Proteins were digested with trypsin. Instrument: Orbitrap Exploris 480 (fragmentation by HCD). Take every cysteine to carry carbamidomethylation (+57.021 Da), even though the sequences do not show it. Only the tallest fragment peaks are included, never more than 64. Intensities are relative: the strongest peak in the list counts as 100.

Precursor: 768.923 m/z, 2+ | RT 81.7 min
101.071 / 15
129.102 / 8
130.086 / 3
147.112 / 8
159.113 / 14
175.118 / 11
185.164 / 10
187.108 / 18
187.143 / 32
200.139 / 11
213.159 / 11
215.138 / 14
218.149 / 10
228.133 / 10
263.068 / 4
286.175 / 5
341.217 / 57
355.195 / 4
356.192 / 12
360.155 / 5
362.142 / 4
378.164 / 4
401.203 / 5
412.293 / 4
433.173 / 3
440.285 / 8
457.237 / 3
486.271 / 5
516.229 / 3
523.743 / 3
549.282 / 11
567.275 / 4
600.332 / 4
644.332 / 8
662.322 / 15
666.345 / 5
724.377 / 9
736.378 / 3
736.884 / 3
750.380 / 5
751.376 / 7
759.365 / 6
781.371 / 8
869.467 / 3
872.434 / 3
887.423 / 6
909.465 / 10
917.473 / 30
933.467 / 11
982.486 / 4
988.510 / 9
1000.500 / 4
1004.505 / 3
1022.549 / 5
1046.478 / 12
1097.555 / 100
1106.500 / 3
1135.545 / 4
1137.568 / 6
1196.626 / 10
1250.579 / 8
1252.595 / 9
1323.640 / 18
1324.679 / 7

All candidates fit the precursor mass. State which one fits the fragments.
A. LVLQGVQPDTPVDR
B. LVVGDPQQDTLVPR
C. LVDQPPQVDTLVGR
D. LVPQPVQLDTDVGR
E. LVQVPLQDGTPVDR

Choice E (LVQVPLQDGTPVDR).

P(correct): 0.99
Peak annotations: 101.071 Q immonium, 175.118 y1, 185.164 a2, 213.159 b2, 341.217 b3, 355.195 internal-GTPV, 412.293 a4, 440.285 b4, 486.271 y4, 549.282 y10(2+), 644.332 y6, 759.365 y7, 887.423 y8, 982.486 y9-H2O, 1000.500 y9, 1097.555 y10, 1196.626 y11, 1324.679 y12
Likely also present: TIADDIKDVYGEAK/2 at m/z 769.39, with 147.112 y1, 215.138 b2, 218.149 y2, 286.175 b3, 401.203 b4, 516.229 b5, 567.275 y5, 666.345 y6, 781.371 y7, 872.434 b8, 909.465 y8, 1022.549 y9, 1137.568 y10, 1252.595 y11, 1323.640 y12